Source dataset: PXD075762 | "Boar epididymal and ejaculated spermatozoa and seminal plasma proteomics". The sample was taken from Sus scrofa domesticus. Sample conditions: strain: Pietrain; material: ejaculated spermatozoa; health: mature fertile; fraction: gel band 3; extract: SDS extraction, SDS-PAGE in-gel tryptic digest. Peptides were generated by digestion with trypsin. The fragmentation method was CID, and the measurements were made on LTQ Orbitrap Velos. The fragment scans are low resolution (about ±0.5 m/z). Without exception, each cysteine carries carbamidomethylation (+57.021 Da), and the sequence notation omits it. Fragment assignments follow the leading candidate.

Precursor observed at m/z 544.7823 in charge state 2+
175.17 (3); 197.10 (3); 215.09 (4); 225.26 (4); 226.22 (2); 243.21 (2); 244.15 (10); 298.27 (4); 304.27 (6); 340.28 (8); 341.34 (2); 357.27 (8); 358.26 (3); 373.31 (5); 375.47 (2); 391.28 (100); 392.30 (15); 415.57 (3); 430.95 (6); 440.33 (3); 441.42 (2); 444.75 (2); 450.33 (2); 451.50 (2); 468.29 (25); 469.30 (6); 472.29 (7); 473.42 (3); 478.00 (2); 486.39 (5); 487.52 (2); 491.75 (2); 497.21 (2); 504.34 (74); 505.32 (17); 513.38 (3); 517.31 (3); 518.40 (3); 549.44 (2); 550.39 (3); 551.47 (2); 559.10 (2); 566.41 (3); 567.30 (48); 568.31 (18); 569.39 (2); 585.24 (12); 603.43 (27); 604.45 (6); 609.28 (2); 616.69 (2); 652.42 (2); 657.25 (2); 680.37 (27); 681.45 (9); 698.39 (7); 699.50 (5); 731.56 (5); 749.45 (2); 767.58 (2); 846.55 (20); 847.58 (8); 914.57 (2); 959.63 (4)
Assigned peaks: 391.28 y3+; 504.34 y4+; 567.30 b5-H2O+; 603.43 y5+; 680.37 b6-H2O+; 468.29 b4-H2O+; 846.55 y7+; 505.32 y4+ iso1; 392.30 y3+ iso1; 585.24 b5+; 340.28 b3-H2O+; 847.58 y7+ iso1; 698.39 b6+; 604.45 y5+ iso1; 304.27 y2+; 373.31 y3-H2O+; 731.56 y6+; 225.26 b2-H2O+; 959.63 y8+; 175.17 y1+; 358.26 b3+; 243.21 b2+; 914.57 b8+
Likeliest peptide: ELDQVISER [almost certain]
Elemental formula: C45H77N13O18
Precursor error: -0.8 ppm
Matched intensity: 74%
Backbone bonds with an ion: 8 of 8
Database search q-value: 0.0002
Observed mass: 1087.550 Da
Order taken from the database: none